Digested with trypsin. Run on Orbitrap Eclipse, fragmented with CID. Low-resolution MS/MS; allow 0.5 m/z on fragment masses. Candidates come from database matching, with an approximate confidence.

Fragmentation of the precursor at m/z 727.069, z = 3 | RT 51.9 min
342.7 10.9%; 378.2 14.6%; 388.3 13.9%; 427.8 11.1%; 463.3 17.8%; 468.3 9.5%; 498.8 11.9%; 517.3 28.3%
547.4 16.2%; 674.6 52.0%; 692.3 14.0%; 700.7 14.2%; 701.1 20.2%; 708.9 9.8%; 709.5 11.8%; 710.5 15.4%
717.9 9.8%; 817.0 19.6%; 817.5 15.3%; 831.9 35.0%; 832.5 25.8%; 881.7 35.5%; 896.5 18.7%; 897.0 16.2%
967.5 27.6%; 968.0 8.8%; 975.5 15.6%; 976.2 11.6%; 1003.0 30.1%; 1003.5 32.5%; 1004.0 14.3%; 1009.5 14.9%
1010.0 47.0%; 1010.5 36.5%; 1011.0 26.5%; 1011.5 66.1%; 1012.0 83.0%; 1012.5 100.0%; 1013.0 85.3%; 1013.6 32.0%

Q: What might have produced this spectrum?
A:
1. (tmtpro)-IEHAVAAAQPVRDEAAAR: 99%

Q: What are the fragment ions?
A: 881.7 (y(17)++), 831.9 (b(13)++), 1003.5 (b(17)++), 517.3 (y(5)), 967.5 (b(16)++), 817.0 (y(16)++), 896.5 (b(14)++), 463.3 (b(6)++), 547.4 (b(2)), 378.2 (b(4)++), 388.3 (y(4)), 498.8 (b(7)++), 427.8 (b(5)++), 342.7 (b(3)++)